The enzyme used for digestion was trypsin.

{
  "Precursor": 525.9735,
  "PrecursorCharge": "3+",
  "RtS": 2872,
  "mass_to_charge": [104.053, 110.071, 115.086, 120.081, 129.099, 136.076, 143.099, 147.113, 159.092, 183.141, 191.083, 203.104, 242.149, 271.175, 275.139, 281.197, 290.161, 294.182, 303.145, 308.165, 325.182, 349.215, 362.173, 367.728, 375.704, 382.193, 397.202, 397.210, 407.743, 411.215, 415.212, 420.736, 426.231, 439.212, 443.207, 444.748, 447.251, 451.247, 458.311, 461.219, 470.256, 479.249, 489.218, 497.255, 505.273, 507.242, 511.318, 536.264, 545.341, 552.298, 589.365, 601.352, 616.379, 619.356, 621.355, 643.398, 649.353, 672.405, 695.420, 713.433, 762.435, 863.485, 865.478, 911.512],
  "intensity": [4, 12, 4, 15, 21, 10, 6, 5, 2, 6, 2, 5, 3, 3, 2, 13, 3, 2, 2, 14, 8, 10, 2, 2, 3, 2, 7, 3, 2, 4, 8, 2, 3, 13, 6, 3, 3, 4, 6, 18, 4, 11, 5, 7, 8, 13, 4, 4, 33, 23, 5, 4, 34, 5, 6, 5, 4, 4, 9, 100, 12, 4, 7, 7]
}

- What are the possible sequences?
  - GIHMLPLTPASGLIR [secure, 99%]

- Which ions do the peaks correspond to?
  m/z 104.053: Imm-M
m/z 110.071: Imm-H
m/z 271.175: y2-NH3
m/z 290.161: b3-H2O
m/z 325.182: b6^2
m/z 382.193: int IHM
m/z 407.743: y8^2
m/z 411.215: a4
m/z 439.212: b4
m/z 458.311: y4
m/z 545.341: y5
m/z 552.298: b5
m/z 616.379: y6
m/z 621.355: a6
m/z 649.353: b6
m/z 695.420: y7-H2O
m/z 713.433: y7
m/z 762.435: b7
m/z 863.485: b8

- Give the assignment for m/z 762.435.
  The ion b7 gives the peak at m/z 762.435; it corresponds to the first 7 residues (GIHMLPL), charge 1+.

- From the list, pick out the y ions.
  y4, y5, y6, y7 and y8.